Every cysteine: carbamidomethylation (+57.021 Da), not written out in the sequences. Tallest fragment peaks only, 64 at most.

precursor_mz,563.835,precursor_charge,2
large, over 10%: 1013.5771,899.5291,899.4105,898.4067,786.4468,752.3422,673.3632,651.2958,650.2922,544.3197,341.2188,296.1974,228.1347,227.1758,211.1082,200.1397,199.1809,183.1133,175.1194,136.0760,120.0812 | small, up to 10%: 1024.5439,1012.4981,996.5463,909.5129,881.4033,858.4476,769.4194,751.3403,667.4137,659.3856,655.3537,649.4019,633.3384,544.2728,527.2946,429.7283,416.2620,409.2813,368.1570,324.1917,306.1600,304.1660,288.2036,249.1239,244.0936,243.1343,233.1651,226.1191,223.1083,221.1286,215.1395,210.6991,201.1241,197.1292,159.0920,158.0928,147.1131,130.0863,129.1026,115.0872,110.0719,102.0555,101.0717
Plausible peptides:
1. INILEQQIR: confident, 99%
Modifications: none
Bond coverage: 8 of 8
Source protein: Major antigen-like (LOC116302485, A0A6P8ILG1)
Position in protein: 1454-1462
Measured neutral mass: 1125.655 Da
Matched peaks:
228.1347,b2
786.4468,y6
673.3632,y5
899.5291,y7
199.1809,internal IL-CO
544.3197,y4
1013.5771,y8
200.1397,a2
227.1758,internal IL
175.1194,y1
341.2188,b3
211.1082,b2-NH3
416.2620,y3
655.3537,y5-H2O
288.2036,y2
215.1395,internal LE-CO
102.0555,imm(E)
996.5463,y8-NH3
101.0717,imm(Q)
158.0928,y1-NH3
769.4194,y6-NH3
527.2946,y4-NH3
324.1917,b3-NH3
243.1343,internal LE

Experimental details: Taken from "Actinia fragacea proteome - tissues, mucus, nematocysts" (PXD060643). The sample was obtained from Actinia fragacea. The sample: extract: SDT buffer protein extract, trypsin digest. Protease used: trypsin. Note that the data were acquired on Q Exactive HF with HCD fragmentation.